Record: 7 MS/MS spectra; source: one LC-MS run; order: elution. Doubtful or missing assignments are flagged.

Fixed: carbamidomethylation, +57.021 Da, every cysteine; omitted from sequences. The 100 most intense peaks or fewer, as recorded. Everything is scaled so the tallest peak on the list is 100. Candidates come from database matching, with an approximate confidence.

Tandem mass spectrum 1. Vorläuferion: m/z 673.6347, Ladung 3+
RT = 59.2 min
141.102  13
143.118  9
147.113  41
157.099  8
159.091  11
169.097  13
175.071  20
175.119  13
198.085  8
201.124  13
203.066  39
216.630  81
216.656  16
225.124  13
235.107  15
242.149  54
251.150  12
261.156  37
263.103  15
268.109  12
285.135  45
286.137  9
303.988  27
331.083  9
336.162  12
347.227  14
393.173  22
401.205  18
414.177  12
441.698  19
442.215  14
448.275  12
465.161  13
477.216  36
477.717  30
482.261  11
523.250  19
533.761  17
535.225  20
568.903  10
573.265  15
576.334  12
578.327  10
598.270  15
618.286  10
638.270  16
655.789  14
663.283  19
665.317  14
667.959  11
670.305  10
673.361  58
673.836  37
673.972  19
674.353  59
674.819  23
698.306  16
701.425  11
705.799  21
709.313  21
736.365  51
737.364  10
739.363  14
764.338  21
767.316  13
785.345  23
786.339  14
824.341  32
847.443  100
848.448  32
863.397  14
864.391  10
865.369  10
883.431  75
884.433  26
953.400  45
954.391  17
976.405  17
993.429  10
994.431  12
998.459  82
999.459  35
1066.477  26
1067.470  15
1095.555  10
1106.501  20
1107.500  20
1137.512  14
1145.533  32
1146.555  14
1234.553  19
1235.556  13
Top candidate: FHEFHSPALEDADFDNK
Probability: 99%
Explained peaks: 953.400 [y_8] | 285.135 [b_2] | 147.113 [y_1] | 261.156 [y_2] | 477.216 [b_8(2+)] | 824.341 [y_7] | 477.717 [b_8(2+) isotope] | 1066.477 [y_9] | 785.345 [b_6] | 393.173 [b_6(2+)] | 709.313 [y_6] | 1234.553 [y_11] | 523.250 [y_4] | 441.698 [b_7(2+)] | 533.761 [b_9(2+)] | 698.306 [b_5] | 638.270 [y_5] | 598.270 [b_10(2+)] | 1137.512 [y_10] | 655.789 [b_11(2+)] | 767.316 [b_6-18] | 1235.556 [y_11 isotope] | 414.177 [b_3] | 667.959 [precursor-17(3+)] | 670.305 [a_5] | 286.137 [b_2 isotope]

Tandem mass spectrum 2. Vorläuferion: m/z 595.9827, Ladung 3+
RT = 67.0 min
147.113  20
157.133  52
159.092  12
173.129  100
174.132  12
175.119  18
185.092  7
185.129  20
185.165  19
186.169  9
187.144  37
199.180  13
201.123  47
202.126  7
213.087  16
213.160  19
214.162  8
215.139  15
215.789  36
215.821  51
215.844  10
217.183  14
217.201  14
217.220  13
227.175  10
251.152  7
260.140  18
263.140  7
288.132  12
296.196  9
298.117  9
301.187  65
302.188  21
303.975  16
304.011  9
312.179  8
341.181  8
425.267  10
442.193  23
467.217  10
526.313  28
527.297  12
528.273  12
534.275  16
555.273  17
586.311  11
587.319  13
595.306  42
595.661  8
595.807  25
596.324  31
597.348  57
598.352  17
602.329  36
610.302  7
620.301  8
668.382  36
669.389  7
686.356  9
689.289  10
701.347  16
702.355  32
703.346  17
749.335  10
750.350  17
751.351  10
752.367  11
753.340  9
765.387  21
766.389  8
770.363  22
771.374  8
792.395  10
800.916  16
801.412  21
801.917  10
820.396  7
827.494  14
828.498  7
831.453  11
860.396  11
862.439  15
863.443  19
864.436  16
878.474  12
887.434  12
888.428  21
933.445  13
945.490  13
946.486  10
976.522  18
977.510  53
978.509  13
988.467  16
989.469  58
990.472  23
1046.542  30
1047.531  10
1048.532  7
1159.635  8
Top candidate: ALPDTQITNYAATLHR isolated at M+1
Probability: 99%
Explained peaks: 157.133 [a_2] | 668.382 [y_6] | 1046.542 [y_9] | 526.313 [y_4] | 801.412 [y_14(2+) isotope] | 185.129 [b_2] | 175.119 [y_1] | 534.275 [y_14(3+)] | 800.916 [y_14(2+)] | 945.490 [y_8] | 831.453 [y_7] | 752.367 [y_13(2+)] | 792.395 [y_14-17(2+)] | 801.917 [y_14(2+) 2nd isotope] | 946.486 [y_8 isotope] | 425.267 [y_3] | 686.356 [y_12-17(2+)] | 1159.635 [y_10] | 312.179 [y_2] | 669.389 [y_6 isotope]

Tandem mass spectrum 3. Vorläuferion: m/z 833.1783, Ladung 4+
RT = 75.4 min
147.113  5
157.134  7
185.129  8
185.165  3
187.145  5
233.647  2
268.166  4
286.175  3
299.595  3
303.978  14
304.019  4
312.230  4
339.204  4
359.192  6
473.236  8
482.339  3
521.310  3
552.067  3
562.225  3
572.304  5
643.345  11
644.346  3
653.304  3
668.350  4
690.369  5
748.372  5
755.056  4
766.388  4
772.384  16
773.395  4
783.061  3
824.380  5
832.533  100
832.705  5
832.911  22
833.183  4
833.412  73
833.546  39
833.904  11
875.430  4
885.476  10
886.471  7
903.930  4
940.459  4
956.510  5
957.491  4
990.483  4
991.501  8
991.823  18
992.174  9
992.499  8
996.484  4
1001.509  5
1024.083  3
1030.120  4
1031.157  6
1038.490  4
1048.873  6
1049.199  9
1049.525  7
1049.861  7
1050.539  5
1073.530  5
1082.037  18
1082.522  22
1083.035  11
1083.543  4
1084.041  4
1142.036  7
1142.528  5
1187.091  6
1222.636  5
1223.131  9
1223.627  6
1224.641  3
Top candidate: LATAPGSHGPTPPVTSHPLDGDGPLALEAVNPDK isolated at M+1
Probability: 90%
Explained peaks: 1082.037 [b_23(2+)] | 772.384 [y_7] | 643.345 [y_6] | 885.476 [y_8] | 1049.199 [y_32(3+) isotope] | 1223.131 [b_26(2+) isotope] | 991.501 [y_30(3+)] | 185.129 [b_2] | 473.236 [y_4] | 1049.525 [y_32(3+) 2nd isotope] | 157.134 [a_2] | 1049.861 [y_32(3+) 3rd isotope] | 359.192 [y_3] | 1048.873 [y_32(3+)] | 1187.091 [b_25(2+)] | 1223.627 [b_26(2+) 2nd isotope] | 1222.636 [b_26(2+)] | 572.304 [y_5] | 956.510 [y_9] | 147.113 [y_1] | 990.483 [b_11] | 268.166 [b_3-18] | 339.204 [b_4-18] | 644.346 [y_6 isotope] | 286.175 [b_3]

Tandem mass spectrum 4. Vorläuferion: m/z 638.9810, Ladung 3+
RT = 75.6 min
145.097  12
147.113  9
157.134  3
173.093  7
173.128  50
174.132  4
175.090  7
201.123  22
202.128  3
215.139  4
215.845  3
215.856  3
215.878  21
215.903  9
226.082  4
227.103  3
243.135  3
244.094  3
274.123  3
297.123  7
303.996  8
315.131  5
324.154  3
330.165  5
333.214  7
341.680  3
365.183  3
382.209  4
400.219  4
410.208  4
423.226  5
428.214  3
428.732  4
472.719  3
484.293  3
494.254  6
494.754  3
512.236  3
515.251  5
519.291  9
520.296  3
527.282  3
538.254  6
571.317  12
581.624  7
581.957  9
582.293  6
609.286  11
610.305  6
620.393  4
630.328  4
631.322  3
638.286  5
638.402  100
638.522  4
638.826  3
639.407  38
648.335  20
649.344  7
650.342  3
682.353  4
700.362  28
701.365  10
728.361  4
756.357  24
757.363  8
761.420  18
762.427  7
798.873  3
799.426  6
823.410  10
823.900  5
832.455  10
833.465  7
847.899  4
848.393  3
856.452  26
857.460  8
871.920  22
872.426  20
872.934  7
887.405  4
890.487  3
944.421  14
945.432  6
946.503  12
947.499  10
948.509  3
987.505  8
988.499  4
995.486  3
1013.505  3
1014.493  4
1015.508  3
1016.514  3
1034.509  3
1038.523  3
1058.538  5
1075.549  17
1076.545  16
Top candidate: TAPPEVDAFMGVESSHLK
Probability: 99%
Explained peaks: 700.362 [y_6] | 856.452 [y_8] | 871.920 [y_16(2+)] | 872.426 [y_16(2+) isotope] | 145.097 [a_2] | 571.317 [y_5] | 609.286 [internal-PPEVDA] | 701.365 [y_6 isotope] | 823.410 [y_15(2+)] | 147.113 [y_1] | 581.957 [y_16(3+) isotope] | 857.460 [y_8 isotope] | 987.505 [y_9] | 581.624 [y_16(3+)] | 872.934 [y_16(2+) 2nd isotope] | 173.093 [b_2] | 538.254 [internal-PPEVD] | 582.293 [y_16(3+) 2nd isotope] | 799.426 [y_7] | 494.254 [y_9(2+)] | 423.226 [internal-PPEV] | 682.353 [y_6-18] | 428.732 [y_8(2+)] | 400.219 [y_7(2+)] | 341.680 [y_6-18(2+)] | 324.154 [internal-PPE] | 494.754 [y_9(2+) isotope] | 512.236 [internal-PEVDA] | 484.293 [y_4]

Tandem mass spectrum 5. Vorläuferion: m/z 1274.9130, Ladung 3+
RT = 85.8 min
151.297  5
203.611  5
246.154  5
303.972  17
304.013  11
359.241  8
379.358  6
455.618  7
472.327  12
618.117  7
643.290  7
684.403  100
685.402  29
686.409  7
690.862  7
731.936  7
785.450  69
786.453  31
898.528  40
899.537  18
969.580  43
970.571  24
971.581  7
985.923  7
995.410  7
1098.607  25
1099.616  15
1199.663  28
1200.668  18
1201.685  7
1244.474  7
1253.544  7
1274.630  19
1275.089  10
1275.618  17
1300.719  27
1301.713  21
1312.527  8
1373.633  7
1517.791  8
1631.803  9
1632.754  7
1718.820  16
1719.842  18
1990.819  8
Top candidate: IDEPSTPYHSM[Oxidation]VADDEDALSDSETTEALTPDILAR isolated at M+2
Probability: 75%
Next best: IDEPSTP[Oxidation]YHSMVADDEDALSDSETTEALTPDILAR isolated at M+2, probability 15%; other, probability 10%
Positional isomers that this scan does not fully resolve.
Explained peaks (first sequence): 684.403 [y_6] | 785.450 [y_7] | 969.580 [y_9] | 898.528 [y_8] | 786.453 [y_7 isotope] | 685.402 [y_6 isotope] | 1199.663 [y_11] | 1300.719 [y_12] | 1098.607 [y_10] | 1301.713 [y_12 isotope] | 899.537 [y_8 isotope] | 1200.668 [y_11 isotope] | 1718.820 [y_16] | 1099.616 [y_10 isotope] | 472.327 [y_4] | 1631.803 [y_15] | 359.241 [y_3] | 643.290 [b_6] | 995.410 [b_18(2+)] | 686.409 [y_6 2nd isotope] | 246.154 [y_2]

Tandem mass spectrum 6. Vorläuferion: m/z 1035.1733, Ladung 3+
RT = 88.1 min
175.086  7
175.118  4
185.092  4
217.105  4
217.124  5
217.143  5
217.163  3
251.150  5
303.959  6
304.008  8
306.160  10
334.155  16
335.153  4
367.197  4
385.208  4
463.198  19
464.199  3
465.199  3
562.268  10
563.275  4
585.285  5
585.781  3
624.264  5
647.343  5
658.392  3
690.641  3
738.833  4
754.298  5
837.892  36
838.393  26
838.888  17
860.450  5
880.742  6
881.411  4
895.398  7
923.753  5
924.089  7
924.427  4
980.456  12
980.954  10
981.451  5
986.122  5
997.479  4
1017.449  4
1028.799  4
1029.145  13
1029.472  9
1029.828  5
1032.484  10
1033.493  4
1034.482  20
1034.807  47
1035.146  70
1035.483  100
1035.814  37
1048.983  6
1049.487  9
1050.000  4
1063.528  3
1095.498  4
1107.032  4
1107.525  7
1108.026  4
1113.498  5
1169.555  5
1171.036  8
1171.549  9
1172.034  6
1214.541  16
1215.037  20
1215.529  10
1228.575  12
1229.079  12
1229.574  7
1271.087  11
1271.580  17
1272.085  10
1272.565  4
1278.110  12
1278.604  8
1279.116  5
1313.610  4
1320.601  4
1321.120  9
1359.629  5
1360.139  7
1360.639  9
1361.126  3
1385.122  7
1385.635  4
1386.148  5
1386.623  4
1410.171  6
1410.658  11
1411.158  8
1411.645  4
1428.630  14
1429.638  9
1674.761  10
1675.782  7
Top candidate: SPVTYVDQSSENITVETLNRELYECR isolated at M+1
Probability: 90%
Explained peaks: 1029.145 [precursor-17(3+)] | 1229.079 [y_20(2+) isotope] | 1228.575 [y_20(2+)] | 1278.110 [y_21(2+)] | 1029.472 [precursor-17(3+) isotope] | 1360.639 [y_22(2+) 2nd isotope] | 1278.604 [y_21(2+) isotope] | 1171.036 [y_19(2+)] | 1229.574 [y_20(2+) 2nd isotope] | 1107.525 [y_18(2+) isotope] | 1360.139 [y_22(2+) isotope] | 1410.171 [y_23(2+)] | 1359.629 [y_22(2+)] | 1279.116 [y_21(2+) 2nd isotope] | 647.343 [b_6] | 385.208 [b_4] | 367.197 [b_4-18] | 185.092 [b_2] | 175.118 [y_1] | 1108.026 [y_18(2+) 2nd isotope] | 1107.032 [y_18(2+)] | 335.153 [y_2] | 1063.528 [y_17(2+)]

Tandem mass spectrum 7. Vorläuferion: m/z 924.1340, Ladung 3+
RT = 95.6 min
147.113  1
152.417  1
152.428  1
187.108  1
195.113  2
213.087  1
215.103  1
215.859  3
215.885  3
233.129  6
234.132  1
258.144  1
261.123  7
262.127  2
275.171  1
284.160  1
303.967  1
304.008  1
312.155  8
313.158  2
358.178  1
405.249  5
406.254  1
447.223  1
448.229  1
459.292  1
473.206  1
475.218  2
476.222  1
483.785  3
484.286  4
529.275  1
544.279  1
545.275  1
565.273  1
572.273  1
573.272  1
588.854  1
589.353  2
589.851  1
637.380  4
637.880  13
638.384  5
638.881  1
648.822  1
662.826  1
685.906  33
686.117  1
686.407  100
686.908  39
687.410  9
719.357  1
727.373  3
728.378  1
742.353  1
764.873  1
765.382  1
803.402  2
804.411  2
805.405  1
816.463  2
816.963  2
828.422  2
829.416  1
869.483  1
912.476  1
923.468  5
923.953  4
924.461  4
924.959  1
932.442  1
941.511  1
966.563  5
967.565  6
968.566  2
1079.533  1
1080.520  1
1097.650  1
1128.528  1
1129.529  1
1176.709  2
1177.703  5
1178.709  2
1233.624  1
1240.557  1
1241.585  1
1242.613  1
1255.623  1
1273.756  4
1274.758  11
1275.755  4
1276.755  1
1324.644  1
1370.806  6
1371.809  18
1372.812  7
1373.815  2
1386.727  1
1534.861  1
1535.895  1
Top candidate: KPEDLPSDDDVLIVYELTPTPEQR isolated at M+1
Probability: 60%
Next best: other, probability 40%
Explained peaks: 727.373 [y_6] | 828.422 [y_7] | 728.378 [y_6 isotope] | 662.826 [b_12(2+)] | 1233.624 [y_10] | 719.357 [b_13(2+)] | 941.511 [y_8] | 529.275 [y_4] | 1324.644 [b_12]

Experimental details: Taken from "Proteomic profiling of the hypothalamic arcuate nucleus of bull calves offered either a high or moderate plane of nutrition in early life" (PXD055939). The sample material stems from Bos taurus. The study asks how a high versus moderate plane of nutrition from 2 to 12 weeks of age affects the proteome of the hypothalamic arcuate nucleus in dairy bull calves, in the context of earlier reproductive development. Arcuate nucleus tissue was collected at 12 weeks of age from calves in both diet groups and analysed by label-free proteomics, alongside miRNA and mRNA sequencing. The sample: material: hypothalamic arcuate nucleus. Proteolysis: trypsin. Instrument: Q Exactive HF (fragmentation by HCD).